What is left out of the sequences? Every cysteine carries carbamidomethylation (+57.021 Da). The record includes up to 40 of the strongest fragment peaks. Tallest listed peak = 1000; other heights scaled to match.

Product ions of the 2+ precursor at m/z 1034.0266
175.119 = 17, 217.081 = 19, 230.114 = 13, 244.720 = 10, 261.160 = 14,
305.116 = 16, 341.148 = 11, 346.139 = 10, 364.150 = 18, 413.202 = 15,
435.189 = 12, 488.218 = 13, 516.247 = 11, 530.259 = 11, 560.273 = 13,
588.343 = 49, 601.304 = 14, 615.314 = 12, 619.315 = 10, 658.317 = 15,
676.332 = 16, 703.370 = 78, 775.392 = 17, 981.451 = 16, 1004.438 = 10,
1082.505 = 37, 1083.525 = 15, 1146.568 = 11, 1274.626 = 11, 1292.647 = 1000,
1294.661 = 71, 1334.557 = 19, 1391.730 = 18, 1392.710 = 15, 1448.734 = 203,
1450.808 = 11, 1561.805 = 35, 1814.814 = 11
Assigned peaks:
- y11, 1292.647
- y13, 1448.734
- y6, 703.370
- y5, 588.343
- y9, 1082.505
- y14, 1561.805
- int SE, 217.081
- int SEF, 364.150
- y12, 1391.730
- y1, 175.119
- b8, 775.392
- b7, 676.332
- y8, 981.451
- b7-H2O, 658.317
- int FL, 261.160
- b6-H2O, 601.304
- b5-H2O, 488.218
- b3, 230.114
- int ASEF, 435.189
- b4-H2O, 341.148
- y11-H2O, 1274.626
- int SEF-H2O, 346.139
- b6, 619.315
Rank 1: AASEFLGVPLTYDDVSQVR [99%]
PTMs: none; Formula: C92H143N23O31; Error: +3.2 ppm; Matched intensity: 87%; Backbone bonds with an ion: 10 of 18; Precursor neutral mass: 2066.039 Da

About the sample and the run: The sample under study is from Verticillium dahliae JR2. Proteins were proteolysed with trypsin. Acquisition instrument: Q Exactive HF. Where isotope peaks gave a fragment's charge, it was converted to its singly charged m/z.